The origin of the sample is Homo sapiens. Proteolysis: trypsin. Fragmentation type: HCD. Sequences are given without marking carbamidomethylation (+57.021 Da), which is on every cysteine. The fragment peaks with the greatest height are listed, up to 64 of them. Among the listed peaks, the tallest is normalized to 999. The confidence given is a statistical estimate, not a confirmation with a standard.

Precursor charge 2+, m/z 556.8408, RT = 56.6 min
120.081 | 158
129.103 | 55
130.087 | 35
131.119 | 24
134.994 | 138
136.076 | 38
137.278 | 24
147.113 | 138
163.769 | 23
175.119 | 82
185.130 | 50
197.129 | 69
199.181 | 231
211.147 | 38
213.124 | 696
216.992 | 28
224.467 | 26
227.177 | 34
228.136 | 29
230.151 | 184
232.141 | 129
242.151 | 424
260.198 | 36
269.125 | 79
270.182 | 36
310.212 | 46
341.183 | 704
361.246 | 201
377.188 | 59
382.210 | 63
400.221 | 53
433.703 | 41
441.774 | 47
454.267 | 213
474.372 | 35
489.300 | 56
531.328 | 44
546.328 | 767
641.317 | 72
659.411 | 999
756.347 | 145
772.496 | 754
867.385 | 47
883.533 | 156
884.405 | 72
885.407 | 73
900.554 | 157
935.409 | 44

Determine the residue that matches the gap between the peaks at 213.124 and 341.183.
Observed 128.059, residue mass 128.059, matched to glutamine (Q).

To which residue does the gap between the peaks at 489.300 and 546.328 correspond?
The gap amounts to 57.028; the matching residue is glycine (G) at residue mass 57.021.

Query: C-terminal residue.
K = lysine.

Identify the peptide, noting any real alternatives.
[Acetyl]-GLQILGQTLK
ID confidence: firm, 99%

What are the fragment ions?
129.10 [y1-18]; 130.09 [y1-17]; 147.11 [y1]; 185.13 [a2]; 199.18 [internal-IL-28]; 213.12 [b2]; 227.18 [internal-IL]; 242.15 [internal-LQ]; 260.20 [y2]; 341.18 [b3]; 361.25 [y3]; 400.22 [internal-LGQT]; 441.77 [y8-18(2+)]; 454.27 [b4]; 489.30 [y4]; 546.33 [y5]; 659.41 [y6]; 772.50 [y7]; 883.53 [y8-17]; 900.55 [y8]

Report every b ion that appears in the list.
b2, b3 and b4.

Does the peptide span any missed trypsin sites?
Zero.